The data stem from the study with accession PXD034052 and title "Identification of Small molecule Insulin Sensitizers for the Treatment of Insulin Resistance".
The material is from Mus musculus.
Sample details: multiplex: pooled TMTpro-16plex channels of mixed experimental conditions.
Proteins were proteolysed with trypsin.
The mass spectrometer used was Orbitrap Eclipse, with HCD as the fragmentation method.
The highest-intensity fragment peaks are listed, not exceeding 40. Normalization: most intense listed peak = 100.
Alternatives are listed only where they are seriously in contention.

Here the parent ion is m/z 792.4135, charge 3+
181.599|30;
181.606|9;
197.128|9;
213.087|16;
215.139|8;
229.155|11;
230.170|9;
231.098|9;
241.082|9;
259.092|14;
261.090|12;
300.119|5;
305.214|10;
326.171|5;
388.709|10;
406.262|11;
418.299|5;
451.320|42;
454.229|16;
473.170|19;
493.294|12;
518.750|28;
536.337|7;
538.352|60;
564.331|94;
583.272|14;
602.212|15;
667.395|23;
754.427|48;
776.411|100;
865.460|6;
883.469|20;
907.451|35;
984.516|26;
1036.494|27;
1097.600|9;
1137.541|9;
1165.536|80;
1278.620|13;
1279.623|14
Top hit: (+304.21)-TSAPDMEEILTESESK(+304.21) (confident)
Mods: a TMTpro tag on the N-terminus and a TMTpro tag on K16; Explained intensity: 84%; Backbone bonds with an ion: 14 of 15; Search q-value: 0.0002; Taxon: Mus musculus; Neutral mass: 2374.219 Da; Order not shown by the fragments: P4-D5
Peak labels: 776.411 [b5] | 564.331 [b3] | 1165.536 [b8] | 538.352 [y2] | 754.427 [y4] | 451.320 [y1] | 907.451 [b6] | 1036.494 [b7] | 984.516 [y6] | 667.395 [y3] | 883.469 [y5] | 473.170 [internal PDME] | 213.087 [internal PD] | 602.212 [internal PDMEE] | 259.092 [internal EE] | 1279.623 [b9 M+1] | 1278.620 [b9] | 261.090 [internal ME] | 493.294 [b2] | 406.262 [b1] | 305.214 [whole tag] | 241.082 [internal EE-18] | 231.098 [internal TE] | 197.128 [internal LT-18] | 1097.600 [y7] | 1137.541 [a8] | 215.139 [internal LT] | 536.337 [a3] | 865.460 [y5-18]